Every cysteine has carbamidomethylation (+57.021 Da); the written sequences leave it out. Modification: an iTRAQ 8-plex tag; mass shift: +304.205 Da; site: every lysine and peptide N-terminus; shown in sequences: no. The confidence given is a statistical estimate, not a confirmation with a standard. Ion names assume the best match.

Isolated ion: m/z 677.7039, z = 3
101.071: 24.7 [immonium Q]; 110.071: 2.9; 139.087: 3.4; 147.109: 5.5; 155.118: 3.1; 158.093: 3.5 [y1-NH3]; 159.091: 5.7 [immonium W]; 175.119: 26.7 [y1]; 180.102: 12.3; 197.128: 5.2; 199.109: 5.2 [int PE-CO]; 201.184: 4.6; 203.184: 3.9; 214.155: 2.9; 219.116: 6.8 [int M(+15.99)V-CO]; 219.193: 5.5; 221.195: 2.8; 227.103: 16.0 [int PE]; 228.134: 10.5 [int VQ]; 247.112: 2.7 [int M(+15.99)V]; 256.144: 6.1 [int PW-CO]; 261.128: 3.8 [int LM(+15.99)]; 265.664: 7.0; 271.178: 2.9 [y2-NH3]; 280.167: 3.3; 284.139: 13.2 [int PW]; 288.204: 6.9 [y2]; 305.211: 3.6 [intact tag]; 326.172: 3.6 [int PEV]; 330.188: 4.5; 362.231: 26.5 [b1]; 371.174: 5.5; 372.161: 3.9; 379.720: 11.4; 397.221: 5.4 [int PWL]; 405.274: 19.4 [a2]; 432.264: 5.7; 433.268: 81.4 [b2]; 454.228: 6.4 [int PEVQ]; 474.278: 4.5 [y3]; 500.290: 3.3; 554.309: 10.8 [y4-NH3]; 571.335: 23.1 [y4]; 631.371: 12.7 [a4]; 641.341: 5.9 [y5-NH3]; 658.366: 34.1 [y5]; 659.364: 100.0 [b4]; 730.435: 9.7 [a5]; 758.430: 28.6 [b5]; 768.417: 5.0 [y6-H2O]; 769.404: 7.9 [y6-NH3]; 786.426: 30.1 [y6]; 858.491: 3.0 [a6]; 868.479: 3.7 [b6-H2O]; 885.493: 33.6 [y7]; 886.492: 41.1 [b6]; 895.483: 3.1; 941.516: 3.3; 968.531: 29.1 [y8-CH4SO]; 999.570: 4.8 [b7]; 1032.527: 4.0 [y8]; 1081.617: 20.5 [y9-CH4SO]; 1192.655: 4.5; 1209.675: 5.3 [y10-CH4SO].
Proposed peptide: GAPEVQLM(+15.99)VQSPWLR
Est. probability: 99%
Also possible: -
Formula: C84[13C]7H147N24[15N]O25S; Calculated monoisotopic mass: 2030.0926 Da; Mass error: -1.3 ppm; Matched intensity: 87%; Bond coverage: 13 of 14; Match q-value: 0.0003; Protein match: Uncharacterized protein (LOC102189753, A0A452FKE5); Protein positions: 98-112; Measured neutral mass: 2030.090 Da

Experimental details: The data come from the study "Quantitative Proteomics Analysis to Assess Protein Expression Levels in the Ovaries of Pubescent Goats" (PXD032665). The sample comes from Capra hircus. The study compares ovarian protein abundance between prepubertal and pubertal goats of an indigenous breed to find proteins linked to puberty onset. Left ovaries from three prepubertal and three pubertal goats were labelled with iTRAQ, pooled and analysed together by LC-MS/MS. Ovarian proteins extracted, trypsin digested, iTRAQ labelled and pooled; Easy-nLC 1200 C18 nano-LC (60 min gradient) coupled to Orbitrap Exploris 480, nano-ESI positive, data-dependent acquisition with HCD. Recorded for this sample: strain: Anhui white goat; material: ovary; itraq mix: prepubertal and pubertal ovaries. Proteins were digested with trypsin.